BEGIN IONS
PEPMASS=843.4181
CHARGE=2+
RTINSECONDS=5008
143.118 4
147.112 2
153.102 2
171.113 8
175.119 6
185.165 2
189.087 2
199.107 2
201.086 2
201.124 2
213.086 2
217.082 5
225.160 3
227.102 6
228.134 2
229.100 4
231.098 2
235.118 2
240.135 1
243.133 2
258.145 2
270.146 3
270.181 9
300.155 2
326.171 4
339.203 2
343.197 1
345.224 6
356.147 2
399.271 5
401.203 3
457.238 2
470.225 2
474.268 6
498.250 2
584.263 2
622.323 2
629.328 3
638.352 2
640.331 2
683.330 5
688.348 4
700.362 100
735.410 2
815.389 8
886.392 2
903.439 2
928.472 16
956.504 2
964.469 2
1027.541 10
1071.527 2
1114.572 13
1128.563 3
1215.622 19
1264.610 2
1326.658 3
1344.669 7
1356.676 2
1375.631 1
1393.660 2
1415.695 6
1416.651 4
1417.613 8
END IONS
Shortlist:
- SEIDLGDIKEEYFK, probability 0.90
Chemical formula: C76H116N16O27
Monoisotopic mass: 1684.8196 Da
Precursor mass error: +1.2 ppm
Intensity explained: 6%
Cleavages seen: 7 of 13
Observed mass: 1684.822 Da
Peak annotations:
- y1, 147.112
- a2, 189.087
- b2, 217.082
- y3, 457.238
- y7, 956.504
- y8, 1071.527
- y9, 1128.563
- y11, 1356.676
- b12-NH3, 1375.631

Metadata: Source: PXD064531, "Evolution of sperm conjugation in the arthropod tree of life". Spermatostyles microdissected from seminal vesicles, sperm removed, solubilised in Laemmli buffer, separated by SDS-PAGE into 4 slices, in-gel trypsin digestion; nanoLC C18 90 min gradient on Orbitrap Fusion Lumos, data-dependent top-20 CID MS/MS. Experimental condition: organism: Cuerna striata; material: spermatostyles (pooled from several males); extract: SDS-PAGE gel slice, in-gel tryptic digest; fraction: gel slice 2. The proteins underwent trypsin digestion. Spectra from Orbitrap Fusion Lumos.